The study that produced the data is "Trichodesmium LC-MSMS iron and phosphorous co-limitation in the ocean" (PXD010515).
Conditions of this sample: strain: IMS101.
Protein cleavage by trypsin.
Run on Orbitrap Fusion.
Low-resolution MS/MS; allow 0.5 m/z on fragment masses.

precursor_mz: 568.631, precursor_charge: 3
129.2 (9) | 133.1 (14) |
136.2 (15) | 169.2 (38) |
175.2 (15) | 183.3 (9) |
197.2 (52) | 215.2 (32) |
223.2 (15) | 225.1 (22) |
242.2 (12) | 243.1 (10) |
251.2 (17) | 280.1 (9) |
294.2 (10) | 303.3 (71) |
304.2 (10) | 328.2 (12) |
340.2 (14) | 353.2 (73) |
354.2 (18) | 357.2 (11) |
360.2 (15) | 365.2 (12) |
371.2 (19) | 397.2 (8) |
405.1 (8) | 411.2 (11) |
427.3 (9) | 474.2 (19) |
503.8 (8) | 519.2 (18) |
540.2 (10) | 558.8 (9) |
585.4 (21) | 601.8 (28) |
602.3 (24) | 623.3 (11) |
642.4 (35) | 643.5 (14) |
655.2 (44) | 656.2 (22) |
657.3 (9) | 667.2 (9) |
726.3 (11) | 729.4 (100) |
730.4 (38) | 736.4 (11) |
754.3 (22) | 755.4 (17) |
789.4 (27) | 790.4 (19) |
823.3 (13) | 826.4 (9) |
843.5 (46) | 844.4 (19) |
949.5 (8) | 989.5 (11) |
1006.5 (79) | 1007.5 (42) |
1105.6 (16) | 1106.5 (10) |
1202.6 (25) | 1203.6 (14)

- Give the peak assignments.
  y1 175.2; y2 303.3; y4 519.2; y6 729.4; y6^2+ 365.2; y7 843.5; y8 1006.5; y8^2+ 503.8; y9 1105.6; y10 1202.6; y10^2+ 601.8; y11^2+ 667.2; b3 371.2; y7-NH3 826.4; y8-NH3 989.5; b2-H2O 225.1; b3-H2O 353.2; a2 215.2; a4 474.2; Y immonium 136.2; y6 isotope 730.4; y7 isotope 844.4; y8 isotope 1007.5; y9 isotope 1106.5; y10 isotope 1203.6

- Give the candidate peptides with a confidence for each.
  1. ELQMPVYNPLTDKR (high)

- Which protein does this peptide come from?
  Asparaginase (Tery_0258, Q119T2), residues 128 to 141.